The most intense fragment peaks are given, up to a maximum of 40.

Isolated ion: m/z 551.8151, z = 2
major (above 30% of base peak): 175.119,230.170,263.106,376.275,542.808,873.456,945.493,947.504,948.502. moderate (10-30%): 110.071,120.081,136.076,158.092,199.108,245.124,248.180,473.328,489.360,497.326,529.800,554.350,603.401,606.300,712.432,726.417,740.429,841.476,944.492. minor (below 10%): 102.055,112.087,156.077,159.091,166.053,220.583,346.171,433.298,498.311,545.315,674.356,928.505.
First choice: [TMT6plex]-PGIGWTSR, 0.99
PTMs: a TMT 6/10/11-plex tag on the N-terminus
Calculated monoisotopic mass: 1101.6134 Da
Mass error: +2.1 ppm
Explained intensity: 41%
Peak assignments:
mz,ion
112.087,immonium R-NH3
158.092,y1-NH3
159.091,immonium W
175.119,y1
230.170,tag ion
245.124,y2-NH3
346.171,y3-NH3
497.326,b3
542.808,precursor-H2O++
554.350,b4
606.300,y5
712.432,a5
740.429,b5
841.476,b6
928.505,b7

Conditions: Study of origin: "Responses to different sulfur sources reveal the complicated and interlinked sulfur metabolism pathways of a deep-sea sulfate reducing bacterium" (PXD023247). The biological source of the sample is Oceanidesulfovibrio marinus. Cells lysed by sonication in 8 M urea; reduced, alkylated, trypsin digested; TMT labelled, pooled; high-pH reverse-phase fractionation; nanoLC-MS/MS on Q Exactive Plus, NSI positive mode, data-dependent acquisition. Conditions of this sample: run type: fraction series; strain: CS1; material: cells. Enzyme: trypsin. Instrument and fragmentation method: Q Exactive Plus, HCD.